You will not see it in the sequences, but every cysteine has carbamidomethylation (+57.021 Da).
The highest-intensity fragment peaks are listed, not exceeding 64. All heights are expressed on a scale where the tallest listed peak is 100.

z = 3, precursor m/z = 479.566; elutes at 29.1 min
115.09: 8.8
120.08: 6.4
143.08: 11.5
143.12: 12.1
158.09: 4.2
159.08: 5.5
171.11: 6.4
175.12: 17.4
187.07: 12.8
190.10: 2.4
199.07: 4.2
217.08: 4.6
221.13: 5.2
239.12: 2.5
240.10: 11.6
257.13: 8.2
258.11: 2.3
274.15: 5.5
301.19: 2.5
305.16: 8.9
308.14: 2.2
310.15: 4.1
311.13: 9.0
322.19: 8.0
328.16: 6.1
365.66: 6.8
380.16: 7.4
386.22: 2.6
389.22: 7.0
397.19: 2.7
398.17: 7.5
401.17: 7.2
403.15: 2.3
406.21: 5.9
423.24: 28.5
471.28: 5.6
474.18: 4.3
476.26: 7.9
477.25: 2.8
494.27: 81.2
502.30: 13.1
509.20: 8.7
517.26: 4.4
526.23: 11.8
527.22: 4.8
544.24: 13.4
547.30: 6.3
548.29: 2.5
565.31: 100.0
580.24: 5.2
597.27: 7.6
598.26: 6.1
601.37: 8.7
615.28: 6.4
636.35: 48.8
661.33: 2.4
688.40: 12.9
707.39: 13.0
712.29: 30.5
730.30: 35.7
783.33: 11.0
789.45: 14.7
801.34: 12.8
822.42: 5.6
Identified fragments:
175.12 y1 +R
322.19 y2 +F
423.24 y3 +T
494.27 y4 +A
565.31 y5 +A
636.35 y6 +A
707.39 y7 +A
822.42 y8 +D
257.13 b2 +QQ
328.16 b3 +A
544.24 b5 +SE
615.28 b6 +A
730.30 b7 +D
801.34 b8 +A
158.09 y1-NH3
305.16 y2-NH3
406.21 y3-NH3
476.26 y4-H2O
477.25 y4-NH3
547.30 y5-H2O
274.15 y5-H2O^2+
239.12 b2-H2O
240.10 b2-NH3
310.15 b3-H2O
311.13 b3-NH3
397.19 b4-H2O
398.17 b4-NH3
526.23 b5-H2O
527.22 b5-NH3
597.27 b6-H2O
712.29 b7-H2O
783.33 b8-H2O
115.09 int AA-CO
143.08 int AA
159.08 int AS
187.07 int AD
199.07 int SE-H2O
217.08 int SE
258.11 int ADA
403.15 int SEAD
120.08 Imm-F
Assignment: QQASEADAAAATFR
Reliability: confident
Mods: none
Explained intensity: 80%
Bonds covered: 11 of 13
Measured neutral mass: 1435.676 Da
Residues whose order the peaks leave open: S4-E5

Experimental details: The sample was obtained from Homo sapiens. The proteins underwent trypsin digestion. The peptide ions were fragmented by HCD.